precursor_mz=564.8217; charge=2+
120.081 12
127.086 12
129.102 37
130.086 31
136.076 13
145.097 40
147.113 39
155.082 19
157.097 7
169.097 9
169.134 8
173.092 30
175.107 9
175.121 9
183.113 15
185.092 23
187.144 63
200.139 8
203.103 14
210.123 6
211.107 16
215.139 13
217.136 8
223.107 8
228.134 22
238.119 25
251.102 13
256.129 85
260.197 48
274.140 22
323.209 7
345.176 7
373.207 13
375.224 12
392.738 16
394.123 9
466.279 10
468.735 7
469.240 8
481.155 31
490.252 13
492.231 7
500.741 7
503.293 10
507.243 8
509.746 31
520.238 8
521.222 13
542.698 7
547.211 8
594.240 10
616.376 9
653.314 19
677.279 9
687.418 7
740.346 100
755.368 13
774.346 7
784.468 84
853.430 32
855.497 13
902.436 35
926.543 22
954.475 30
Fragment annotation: y1 175.121 | y5 503.293 | y6 616.376 | y7 687.418 | y8 784.468 | y8++ 392.738 | y9 855.497 | y10 926.543 | b2 203.103 | b3 274.140 | b4 345.176 | b2-H2O 185.092 | b3-H2O 256.129 | a2 175.107
Best hit: TTAAPALGSALR
Confidence in the match: 99%
Alternatives: n/a
Precursor mass error: -0.9 ppm
Bonds covered: 7 of 11
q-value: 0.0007
Protein: von Willebrand factor (vwf, A0A8C4DJT8)
Residues: 1783-1794
Species: Dicentrarchus labrax
Further peaks fit a co-eluting peptide: ATTISYDDIK [z=2] - y1 147.113 | b2 173.092 | y2 260.197 | y3 375.224 | y4 490.252 | y5 653.314 | y6 740.346 | y7 853.430 | y8 954.475

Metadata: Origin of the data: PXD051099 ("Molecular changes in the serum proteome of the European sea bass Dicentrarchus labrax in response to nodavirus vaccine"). Species sampled: Dicentrarchus labrax. Proteins were proteolysed with trypsin. Recorded on Orbitrap Exploris 480.